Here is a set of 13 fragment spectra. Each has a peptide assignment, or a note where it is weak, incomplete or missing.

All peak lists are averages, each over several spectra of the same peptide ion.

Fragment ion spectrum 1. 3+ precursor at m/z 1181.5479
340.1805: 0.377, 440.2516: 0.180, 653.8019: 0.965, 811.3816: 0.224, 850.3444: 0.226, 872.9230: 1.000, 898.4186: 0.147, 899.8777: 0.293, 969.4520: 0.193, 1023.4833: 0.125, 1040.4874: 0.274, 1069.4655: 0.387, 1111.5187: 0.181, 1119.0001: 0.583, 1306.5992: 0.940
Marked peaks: [(1023.4833, "y9+"), (1306.5992, "y12+"), (653.8019, "y12++"), (872.9230, "y16++"), (811.3816, "b9+"), (898.4186, "b10+"), (969.4520, "b11+"), (1040.4874, "b12+"), (1111.5187, "b13+"), (340.1805, "internal-PEL")]
Interpretation: QVPGAEASASAAAQDDDDVPELVPGETFEEAAEVK
Posterior probability: 0.60
Other possibilities: n/a

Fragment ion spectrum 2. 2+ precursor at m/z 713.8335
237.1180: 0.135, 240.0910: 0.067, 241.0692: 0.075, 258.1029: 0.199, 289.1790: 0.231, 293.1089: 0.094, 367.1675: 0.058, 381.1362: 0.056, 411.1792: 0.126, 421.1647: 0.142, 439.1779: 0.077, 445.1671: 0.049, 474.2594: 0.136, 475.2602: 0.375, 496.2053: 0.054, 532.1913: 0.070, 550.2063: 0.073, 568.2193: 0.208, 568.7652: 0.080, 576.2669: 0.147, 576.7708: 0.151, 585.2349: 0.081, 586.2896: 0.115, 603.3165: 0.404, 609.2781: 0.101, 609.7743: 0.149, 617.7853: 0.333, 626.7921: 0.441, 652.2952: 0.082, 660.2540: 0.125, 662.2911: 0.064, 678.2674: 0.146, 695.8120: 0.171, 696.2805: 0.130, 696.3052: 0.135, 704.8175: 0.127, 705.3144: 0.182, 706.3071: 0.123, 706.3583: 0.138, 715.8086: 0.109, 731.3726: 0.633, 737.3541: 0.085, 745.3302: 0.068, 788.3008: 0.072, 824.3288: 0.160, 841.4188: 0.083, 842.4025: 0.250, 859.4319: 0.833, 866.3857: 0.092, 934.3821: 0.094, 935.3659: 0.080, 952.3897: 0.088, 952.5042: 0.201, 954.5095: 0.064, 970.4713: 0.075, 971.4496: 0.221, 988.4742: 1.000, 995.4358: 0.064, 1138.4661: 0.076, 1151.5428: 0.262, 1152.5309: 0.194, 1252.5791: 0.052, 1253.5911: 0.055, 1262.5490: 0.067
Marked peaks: [(289.1790, "y3+"), (475.2602, "y4+"), (603.3165, "y5+"), (731.3726, "y6+"), (859.4319, "y7+"), (988.4742, "y8+"), (1151.5428, "y9+"), (576.2669, "y9++"), (1252.5791, "y10+"), (626.7921, "y10++"), (439.1779, "b4+"), (568.2193, "b5+"), (696.2805, "b6+"), (824.3288, "b7+"), (952.3897, "b8+"), (1138.4661, "b9+"), (586.2896, "y5-NH3+"), (842.4025, "y7-NH3+"), (970.4713, "y8-H2O+"), (971.4496, "y8-NH3+"), (617.7853, "y10-H2O++"), (258.1029, "b3-H2O+"), (421.1647, "b4-H2O+"), (550.2063, "b5-H2O+"), (678.2674, "b6-H2O+"), (934.3821, "b8-H2O+"), (935.3659, "b8-NH3+"), (411.1792, "a4+"), (704.8175, "parent-H2O++"), (705.3144, "parent-NH3++"), (293.1089, "internal-YE"), (576.7708, "y9++ iso1"), (1152.5309, "y9+ iso1"), (1253.5911, "y10+ iso1")]
Interpretation: SSTYEQQQWAAK
Posterior probability: 0.99
Other possibilities: n/a
Modified residues: none
Matched intensity: 73%

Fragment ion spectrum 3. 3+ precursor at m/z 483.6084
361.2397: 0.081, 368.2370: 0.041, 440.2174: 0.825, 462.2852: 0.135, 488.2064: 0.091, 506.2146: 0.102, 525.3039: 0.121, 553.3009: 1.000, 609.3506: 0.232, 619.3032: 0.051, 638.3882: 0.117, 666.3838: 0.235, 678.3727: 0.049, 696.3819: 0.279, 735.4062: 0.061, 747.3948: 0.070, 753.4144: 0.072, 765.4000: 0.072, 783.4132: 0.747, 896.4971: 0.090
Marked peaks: [(361.2397, "y3+"), (462.2852, "y4+"), (609.3506, "y5+"), (696.3819, "y6+"), (783.4132, "y7+"), (896.4971, "y8+"), (440.2174, "b4+"), (553.3009, "b5+"), (666.3838, "b6+"), (753.4144, "b7+"), (678.3727, "y6-H2O+"), (765.4000, "y7-H2O+"), (735.4062, "b7-H2O+"), (525.3039, "a5+"), (638.3882, "a6+")]
Interpretation: RPADLLSSFTTIK
Posterior probability: 0.99
Other possibilities: n/a
Modified residues: none
Matched intensity: 92%

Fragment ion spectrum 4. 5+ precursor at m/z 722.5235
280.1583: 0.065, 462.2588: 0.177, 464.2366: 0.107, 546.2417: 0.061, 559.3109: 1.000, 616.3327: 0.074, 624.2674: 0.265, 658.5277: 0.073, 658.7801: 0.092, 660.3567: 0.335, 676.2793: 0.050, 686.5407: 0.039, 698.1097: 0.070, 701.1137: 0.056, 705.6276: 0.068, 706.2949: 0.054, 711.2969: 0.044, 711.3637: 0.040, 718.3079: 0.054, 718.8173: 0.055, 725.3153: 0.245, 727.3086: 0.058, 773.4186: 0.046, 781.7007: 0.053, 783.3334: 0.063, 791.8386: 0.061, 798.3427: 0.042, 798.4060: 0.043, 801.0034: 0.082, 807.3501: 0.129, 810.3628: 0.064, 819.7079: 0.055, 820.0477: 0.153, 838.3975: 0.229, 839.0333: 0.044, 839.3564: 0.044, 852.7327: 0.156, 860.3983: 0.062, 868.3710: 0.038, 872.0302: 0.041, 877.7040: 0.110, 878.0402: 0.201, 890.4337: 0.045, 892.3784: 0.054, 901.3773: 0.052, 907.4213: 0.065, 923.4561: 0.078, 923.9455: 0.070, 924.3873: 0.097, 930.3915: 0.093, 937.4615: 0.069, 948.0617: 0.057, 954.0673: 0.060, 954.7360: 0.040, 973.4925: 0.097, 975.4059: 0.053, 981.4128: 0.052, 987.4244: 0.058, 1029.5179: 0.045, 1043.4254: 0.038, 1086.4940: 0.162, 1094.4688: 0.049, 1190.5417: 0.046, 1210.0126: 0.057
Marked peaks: [(462.2588, "y4+"), (559.3109, "y5+"), (280.1583, "y5++"), (660.3567, "y6+"), (907.4213, "y8+"), (1190.5417, "y11+"), (676.2793, "y19+++"), (725.3153, "y20+++"), (839.0333, "y23+++"), (546.2417, "b6+"), (1094.4688, "b11+"), (718.3079, "b14++"), (791.8386, "b15++"), (783.3334, "b22+++"), (1210.0126, "b23++"), (839.3564, "b24+++"), (877.7040, "b25+++"), (901.3773, "b26+++"), (930.3915, "b27+++"), (718.8173, "b14++ iso1"), (878.0402, "b25+++ iso1")]
Interpretation: TSGDGKPQHADFGHFYGSSHFSAPDASC(+57.02)TPSLSR
Posterior probability: 0.90
Other possibilities: n/a
Modified residues: carbamidomethylation on C28
Matched intensity: 47%

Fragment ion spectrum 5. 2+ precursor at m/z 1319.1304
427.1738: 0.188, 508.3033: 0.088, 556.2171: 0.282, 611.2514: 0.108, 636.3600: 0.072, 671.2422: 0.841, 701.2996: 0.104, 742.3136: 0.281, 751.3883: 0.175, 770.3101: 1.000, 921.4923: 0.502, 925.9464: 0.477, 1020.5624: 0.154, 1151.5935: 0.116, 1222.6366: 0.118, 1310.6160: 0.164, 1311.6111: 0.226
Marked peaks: [(508.3033, "y4+"), (636.3600, "y5+"), (751.3883, "y6+"), (921.4923, "y8+"), (1020.5624, "y9+"), (1151.5935, "y10+"), (1222.6366, "y11+"), (925.9464, "y17++"), (427.1738, "b4-NH3+"), (556.2171, "b5-NH3+"), (671.2422, "b6-NH3+"), (770.3101, "b7-NH3+"), (1310.6160, "parent-NH3++")]
Interpretation: QESVEDVPC(+57.02)GNTVAMVGLDQFITK
Posterior probability: 0.90
Other possibilities: n/a
Modified residues: carbamidomethylation on C9
Matched intensity: 85%

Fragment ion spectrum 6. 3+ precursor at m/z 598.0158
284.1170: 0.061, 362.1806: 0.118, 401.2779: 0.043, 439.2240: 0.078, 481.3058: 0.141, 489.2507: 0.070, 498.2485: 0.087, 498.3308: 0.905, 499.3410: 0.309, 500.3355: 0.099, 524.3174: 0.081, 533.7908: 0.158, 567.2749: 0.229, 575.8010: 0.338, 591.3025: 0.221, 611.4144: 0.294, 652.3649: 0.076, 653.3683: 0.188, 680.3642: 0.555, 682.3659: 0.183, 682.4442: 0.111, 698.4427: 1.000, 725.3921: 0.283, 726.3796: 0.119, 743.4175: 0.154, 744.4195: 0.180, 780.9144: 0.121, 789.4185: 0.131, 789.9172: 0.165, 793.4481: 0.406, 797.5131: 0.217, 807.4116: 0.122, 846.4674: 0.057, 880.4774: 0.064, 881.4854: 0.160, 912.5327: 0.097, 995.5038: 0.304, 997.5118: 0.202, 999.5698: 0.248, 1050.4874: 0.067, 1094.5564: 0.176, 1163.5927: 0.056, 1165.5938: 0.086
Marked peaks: [(401.2779, "y3+"), (498.3308, "y4+"), (611.4144, "y5+"), (698.4427, "y6+"), (797.5131, "y7+"), (912.5327, "y8+"), (999.5698, "y9+"), (439.2240, "b4+"), (567.2749, "b5+"), (680.3642, "b6+"), (793.4481, "b7+"), (880.4774, "b8+"), (995.5038, "b9+"), (498.2485, "b9++"), (1094.5564, "b10+"), (591.3025, "b11++"), (481.3058, "y4-NH3+"), (489.2507, "b9-H2O++"), (1163.5927, "b11-H2O+"), (652.3649, "a6+"), (499.3410, "y4+ iso1"), (500.3355, "y4+ iso2")]
Interpretation: STHIQLLSDVSLPILR
Posterior probability: 0.99
Other possibilities: n/a
Modified residues: none
Matched intensity: 65%

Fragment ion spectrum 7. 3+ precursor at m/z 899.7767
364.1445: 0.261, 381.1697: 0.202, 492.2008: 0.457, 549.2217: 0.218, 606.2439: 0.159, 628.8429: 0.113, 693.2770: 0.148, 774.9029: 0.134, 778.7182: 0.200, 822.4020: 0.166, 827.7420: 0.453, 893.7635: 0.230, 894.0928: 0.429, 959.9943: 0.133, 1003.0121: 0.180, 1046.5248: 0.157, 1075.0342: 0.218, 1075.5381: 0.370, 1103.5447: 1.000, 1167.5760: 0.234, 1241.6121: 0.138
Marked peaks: [(628.8429, "y11++"), (1003.0121, "y17++"), (1046.5248, "y18++"), (1075.0342, "y19++"), (1103.5447, "y20++"), (1167.5760, "y21++"), (778.7182, "y21+++"), (827.7420, "y22+++"), (364.1445, "b3+"), (492.2008, "b4+"), (549.2217, "b5+"), (606.2439, "b6+"), (693.2770, "b7+"), (893.7635, "parent-H2O+++"), (894.0928, "parent-NH3+++"), (1075.5381, "y19++ iso1")]
Interpretation: TDFQGGSSEQLYQSVHSQIFTLPK
Posterior probability: 0.90
Other possibilities: n/a
Modified residues: none
Matched intensity: 86%

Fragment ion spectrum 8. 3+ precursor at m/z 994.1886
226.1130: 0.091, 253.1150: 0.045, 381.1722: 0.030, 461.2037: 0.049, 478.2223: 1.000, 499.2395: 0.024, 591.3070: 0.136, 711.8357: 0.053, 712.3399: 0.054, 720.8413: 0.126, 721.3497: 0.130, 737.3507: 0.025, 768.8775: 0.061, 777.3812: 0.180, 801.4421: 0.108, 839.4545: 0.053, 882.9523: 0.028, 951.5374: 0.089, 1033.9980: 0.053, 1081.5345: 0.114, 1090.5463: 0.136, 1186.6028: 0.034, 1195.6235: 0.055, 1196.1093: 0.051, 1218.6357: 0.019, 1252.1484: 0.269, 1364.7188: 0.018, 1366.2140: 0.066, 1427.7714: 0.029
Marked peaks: [(253.1150, "y2+"), (381.1722, "y3+"), (478.2223, "y4+"), (591.3070, "y5+"), (801.4421, "y7+"), (1427.7714, "y13+"), (499.2395, "b5+"), (720.8413, "b13++"), (777.3812, "b14++"), (1033.9980, "b19++"), (1090.5463, "b20++"), (1195.6235, "b22++"), (1252.1484, "b23++"), (1364.7188, "b25++"), (461.2037, "y4-NH3+"), (737.3507, "b7-H2O+"), (711.8357, "b13-H2O++"), (712.3399, "b13-NH3++"), (768.8775, "b14-NH3++"), (1081.5345, "b20-H2O++"), (1186.6028, "b22-H2O++"), (226.1130, "internal-PQ"), (721.3497, "b13++ iso1"), (1196.1093, "b22++ iso1")]
Interpretation: SVNPTQQEKEEGIIPLTDSLPIIPQSF
Posterior probability: 0.90
Other possibilities: n/a
Modified residues: none
Matched intensity: 92%

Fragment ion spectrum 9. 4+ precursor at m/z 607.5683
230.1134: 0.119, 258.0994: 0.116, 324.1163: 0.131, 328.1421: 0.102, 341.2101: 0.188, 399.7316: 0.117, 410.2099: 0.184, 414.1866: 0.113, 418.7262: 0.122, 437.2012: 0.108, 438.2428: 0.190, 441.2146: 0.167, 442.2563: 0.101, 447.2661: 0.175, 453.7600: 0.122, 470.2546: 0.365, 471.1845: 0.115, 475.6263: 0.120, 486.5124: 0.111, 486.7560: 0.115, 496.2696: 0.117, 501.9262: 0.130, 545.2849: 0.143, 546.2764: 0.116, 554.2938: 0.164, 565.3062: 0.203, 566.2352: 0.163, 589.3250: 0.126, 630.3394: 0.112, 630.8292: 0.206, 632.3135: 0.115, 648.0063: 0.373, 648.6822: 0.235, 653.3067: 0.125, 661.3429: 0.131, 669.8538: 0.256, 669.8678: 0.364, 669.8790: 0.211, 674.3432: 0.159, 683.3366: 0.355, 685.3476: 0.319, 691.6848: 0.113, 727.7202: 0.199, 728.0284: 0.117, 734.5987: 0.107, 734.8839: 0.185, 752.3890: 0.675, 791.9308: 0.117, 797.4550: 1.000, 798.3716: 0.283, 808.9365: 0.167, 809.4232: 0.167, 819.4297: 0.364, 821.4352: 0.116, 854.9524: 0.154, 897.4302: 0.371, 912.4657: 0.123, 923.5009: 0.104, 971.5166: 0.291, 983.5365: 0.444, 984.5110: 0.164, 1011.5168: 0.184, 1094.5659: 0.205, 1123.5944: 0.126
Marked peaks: [(441.2146, "y3+"), (554.2938, "y4+"), (683.3366, "y5+"), (798.3716, "y6+"), (897.4302, "y7+"), (1123.5944, "y9+"), (630.8292, "y10++"), (674.3432, "y11++"), (752.3890, "y13++"), (501.9262, "y13+++"), (808.9365, "y14++"), (971.5166, "y17++"), (648.0063, "y17+++"), (566.2352, "b5-NH3+"), (496.2696, "internal-PDLIG")]
Interpretation: QVQ(+0.98)EPDLIGVSHLLVDEIHER
Posterior probability: 0.60
Other possibilities: Q(+0.98)VQEPDLIGVSHLLVDEIHER, probability 0.40
Same sequence; the site is what is uncertain.

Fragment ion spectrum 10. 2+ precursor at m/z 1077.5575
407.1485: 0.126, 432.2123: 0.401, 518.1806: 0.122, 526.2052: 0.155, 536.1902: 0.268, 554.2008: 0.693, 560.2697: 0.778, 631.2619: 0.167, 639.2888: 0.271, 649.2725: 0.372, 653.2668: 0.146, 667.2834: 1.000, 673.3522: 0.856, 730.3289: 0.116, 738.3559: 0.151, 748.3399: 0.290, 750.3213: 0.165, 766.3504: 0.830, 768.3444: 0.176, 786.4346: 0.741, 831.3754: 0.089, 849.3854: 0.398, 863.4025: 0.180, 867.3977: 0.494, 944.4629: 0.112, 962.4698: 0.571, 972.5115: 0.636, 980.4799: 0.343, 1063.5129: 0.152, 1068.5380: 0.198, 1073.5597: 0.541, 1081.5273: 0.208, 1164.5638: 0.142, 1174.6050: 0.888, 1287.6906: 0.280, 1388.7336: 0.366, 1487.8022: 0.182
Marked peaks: [(432.2123, "y3+"), (560.2697, "y4+"), (673.3522, "y5+"), (786.4346, "y6+"), (972.5115, "y7+"), (1073.5597, "y8+"), (1174.6050, "y9+"), (1287.6906, "y10+"), (1388.7336, "y11+"), (1487.8022, "y12+"), (554.2008, "b5+"), (667.2834, "b6+"), (766.3504, "b7+"), (867.3977, "b8+"), (980.4799, "b9+"), (1081.5273, "b10+"), (407.1485, "b4-H2O+"), (536.1902, "b5-H2O+"), (649.2725, "b6-H2O+"), (748.3399, "b7-H2O+"), (849.3854, "b8-H2O+"), (962.4698, "b9-H2O+"), (1063.5129, "b10-H2O+"), (1164.5638, "b11-H2O+"), (526.2052, "a5+"), (639.2888, "a6+"), (738.3559, "a7+"), (1068.5380, "parent-H2O++")]
Interpretation: SSSYEIVTLTTWLLQQER
Posterior probability: 0.99
Other possibilities: n/a
Modified residues: none
Matched intensity: 91%

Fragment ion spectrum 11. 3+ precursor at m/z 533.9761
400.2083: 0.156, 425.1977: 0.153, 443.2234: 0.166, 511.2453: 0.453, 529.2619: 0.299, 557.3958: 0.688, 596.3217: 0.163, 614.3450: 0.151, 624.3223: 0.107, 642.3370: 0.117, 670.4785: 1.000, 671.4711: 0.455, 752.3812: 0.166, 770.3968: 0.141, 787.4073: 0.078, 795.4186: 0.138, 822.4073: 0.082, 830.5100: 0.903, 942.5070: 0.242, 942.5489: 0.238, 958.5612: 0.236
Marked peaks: [(557.3958, "y5+"), (670.4785, "y6+"), (830.5100, "y7+"), (958.5612, "y8+"), (529.2619, "b5+"), (642.3370, "b6+"), (770.3968, "b7+"), (425.1977, "b4-NH3+"), (511.2453, "b5-H2O+"), (624.3223, "b6-H2O+"), (752.3812, "b7-H2O+"), (614.3450, "a6+"), (671.4711, "y6+ iso1")]
Interpretation: QALESLQC(+57.02)LLAIIK
Posterior probability: 0.90
Other possibilities: n/a
Modified residues: carbamidomethylation on C8
Matched intensity: 79%

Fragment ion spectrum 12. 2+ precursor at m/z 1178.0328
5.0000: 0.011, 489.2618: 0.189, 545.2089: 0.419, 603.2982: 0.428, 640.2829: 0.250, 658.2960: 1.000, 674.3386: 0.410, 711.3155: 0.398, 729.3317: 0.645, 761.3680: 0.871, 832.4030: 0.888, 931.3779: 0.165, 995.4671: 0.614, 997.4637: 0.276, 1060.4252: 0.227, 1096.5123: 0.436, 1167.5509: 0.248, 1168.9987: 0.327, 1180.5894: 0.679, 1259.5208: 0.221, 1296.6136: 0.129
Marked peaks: [(489.2618, "y4+"), (603.2982, "y5+"), (674.3386, "y6+"), (761.3680, "y7+"), (832.4030, "y8+"), (995.4671, "y9+"), (1096.5123, "y10+"), (1167.5509, "y11+"), (545.2089, "b5+"), (658.2960, "b6+"), (729.3317, "b7+"), (931.3779, "b9+"), (1060.4252, "b10+"), (1259.5208, "b12+"), (640.2829, "b6-H2O+"), (711.3155, "b7-H2O+"), (1168.9987, "parent-H2O++")]
Interpretation: SEEAQLADSEQATYASANNDLK
Posterior probability: 0.99
Other possibilities: n/a
Modified residues: none
Matched intensity: 88%

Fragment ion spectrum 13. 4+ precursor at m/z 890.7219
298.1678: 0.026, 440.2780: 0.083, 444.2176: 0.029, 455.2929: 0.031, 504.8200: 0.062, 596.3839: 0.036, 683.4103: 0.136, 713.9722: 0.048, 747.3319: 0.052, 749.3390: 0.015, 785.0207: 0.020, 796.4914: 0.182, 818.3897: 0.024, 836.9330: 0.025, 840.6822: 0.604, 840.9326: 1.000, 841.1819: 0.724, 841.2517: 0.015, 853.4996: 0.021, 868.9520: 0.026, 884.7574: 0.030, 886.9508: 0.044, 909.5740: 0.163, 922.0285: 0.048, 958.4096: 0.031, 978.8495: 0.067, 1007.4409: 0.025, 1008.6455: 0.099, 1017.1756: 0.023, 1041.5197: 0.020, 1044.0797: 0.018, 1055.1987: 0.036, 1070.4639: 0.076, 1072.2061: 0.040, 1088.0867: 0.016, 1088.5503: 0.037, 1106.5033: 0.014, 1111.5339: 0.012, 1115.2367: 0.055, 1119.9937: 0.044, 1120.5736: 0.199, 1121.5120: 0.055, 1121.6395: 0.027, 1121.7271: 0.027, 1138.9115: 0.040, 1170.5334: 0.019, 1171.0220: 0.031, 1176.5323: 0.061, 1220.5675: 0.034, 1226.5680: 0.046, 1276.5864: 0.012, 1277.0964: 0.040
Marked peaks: [(440.2780, "y4+"), (596.3839, "y5+"), (683.4103, "y6+"), (796.4914, "y7+"), (909.5740, "y8+"), (455.2929, "y8++"), (1008.6455, "y9+"), (504.8200, "y9++"), (1121.7271, "y10+"), (853.4996, "y15++"), (922.0285, "y16++"), (978.8495, "y25+++"), (1017.1756, "y26+++"), (1055.1987, "y27+++"), (1120.5736, "y29+++"), (840.6822, "y29++++"), (868.9520, "y30++++"), (298.1678, "b3+"), (1106.5033, "b19++"), (1170.5334, "b20++"), (1276.5864, "b22++"), (840.9326, "y29++++ iso1"), (841.1819, "y29++++ iso2"), (1171.0220, "b20++ iso1")]
Interpretation: SIPVNDPHQVWNSNEHEDLQVLVIISRPPVK
Posterior probability: 0.99
Other possibilities: n/a
Modified residues: none
Matched intensity: 79%

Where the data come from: Sampled organism(s): Zea mays. The peptide ions were fragmented by CID.